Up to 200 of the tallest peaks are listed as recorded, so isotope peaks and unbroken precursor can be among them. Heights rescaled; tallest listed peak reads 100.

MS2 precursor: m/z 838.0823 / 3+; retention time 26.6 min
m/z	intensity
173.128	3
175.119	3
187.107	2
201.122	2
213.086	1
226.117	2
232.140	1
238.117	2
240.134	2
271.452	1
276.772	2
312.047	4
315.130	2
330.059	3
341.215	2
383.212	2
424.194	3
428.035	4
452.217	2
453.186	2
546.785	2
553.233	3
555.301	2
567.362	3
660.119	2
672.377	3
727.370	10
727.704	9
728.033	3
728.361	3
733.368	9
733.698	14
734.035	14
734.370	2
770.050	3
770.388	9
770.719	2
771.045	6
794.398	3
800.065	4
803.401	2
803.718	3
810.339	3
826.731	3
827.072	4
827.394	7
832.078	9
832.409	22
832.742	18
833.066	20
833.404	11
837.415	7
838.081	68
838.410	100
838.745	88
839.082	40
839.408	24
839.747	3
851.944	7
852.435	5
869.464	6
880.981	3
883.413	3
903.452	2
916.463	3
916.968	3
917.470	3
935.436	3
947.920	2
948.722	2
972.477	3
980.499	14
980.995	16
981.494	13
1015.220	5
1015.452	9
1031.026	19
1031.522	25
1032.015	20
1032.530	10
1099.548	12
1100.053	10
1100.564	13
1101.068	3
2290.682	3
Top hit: DAQHTQEVMEALRESGYPPRVV
Probability: 0.90
PTMs: none
Formula: C107H170N32O36S
Error: +3.0 ppm
Matched intensity: 70%
Bonds covered: 7 of 21
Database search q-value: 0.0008
Protein's organism: Caulobacter vibrioides
Measured neutral mass: 2511.225 Da
Order taken from the database: D1-Q3, V8-E10, A11-Y17, P18-V22
Peaks accounted for: 315.130 is b3, 553.233 is b5, 567.362 is y5, 672.377 is y12(2+), 733.368 is y19(3+), 733.698 is y19(3+) 13C, 734.035 is y19(3+) 13C2, 734.370 is y19(3+) 13C3, 810.339 is b7, 832.078 is parent-H2O(3+), 832.409 is parent-NH3(3+), 832.742 is parent-NH3(3+) 13C, 838.081 is parent(3+), 838.410 is parent(3+) 13C, 838.745 is parent(3+) 13C2, 839.082 is parent(3+) 13C3, 851.944 is y15(2+), 916.463 is y16(2+), 916.968 is y16(2+) 13C, 917.470 is y16(2+) 13C2, 980.499 is y17(2+), 980.995 is y17(2+) 13C, 981.494 is y17(2+) 13C2, 1031.026 is y18(2+), 1031.522 is y18(2+) 13C, 1032.015 is y18(2+) 13C2, 1099.548 is y19(2+), 1100.053 is y19(2+) 13C, 1100.564 is y19(2+) 13C2, 1101.068 is y19(2+) 13C3

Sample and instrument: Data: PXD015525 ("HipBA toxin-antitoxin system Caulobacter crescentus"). Source organism: Caulobacter vibrioides NA1000. Sample conditions: strain: NA1000; material: cells; genotype: wild type; time: exponential phase; medium: PYE; extract: SCX fraction, IMAC phosphopeptide enrichment. Digestion: trypsin. MS2 spectra: HCD, acquired on Q Exactive.